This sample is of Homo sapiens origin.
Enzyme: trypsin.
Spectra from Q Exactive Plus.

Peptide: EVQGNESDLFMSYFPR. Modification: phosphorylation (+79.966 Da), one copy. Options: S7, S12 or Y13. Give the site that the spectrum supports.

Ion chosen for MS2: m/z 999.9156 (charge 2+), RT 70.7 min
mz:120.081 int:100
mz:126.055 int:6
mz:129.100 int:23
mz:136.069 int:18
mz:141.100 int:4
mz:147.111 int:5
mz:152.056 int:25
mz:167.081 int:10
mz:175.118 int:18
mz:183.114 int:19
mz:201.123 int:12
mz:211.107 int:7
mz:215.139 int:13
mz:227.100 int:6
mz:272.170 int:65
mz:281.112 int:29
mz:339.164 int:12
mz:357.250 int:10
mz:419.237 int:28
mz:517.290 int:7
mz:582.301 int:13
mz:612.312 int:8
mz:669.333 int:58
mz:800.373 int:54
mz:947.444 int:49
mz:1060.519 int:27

Answer: S7 (EVQGNES(+79.97)DLFMSYFPR). y5 at 669.333, y6 at 800.373 and y7 at 947.444 will fit S7 but will not fit S12. The signal assigned to y5 at 669.333, y6 at 800.373 and y7 at 947.444 is compatible with S7 and not with Y13.

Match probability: 99%
Explained peaks:
* 120.081 = imm. F
* 175.118 = y1
* 201.123 = a2
* 211.107 = b2-H2O
* 272.170 = y2
* 339.164 = b3-H2O
* 419.237 = y3
* 582.301 = y4
* 669.333 = y5
* 800.373 = y6
* 947.444 = y7
* 1060.519 = y8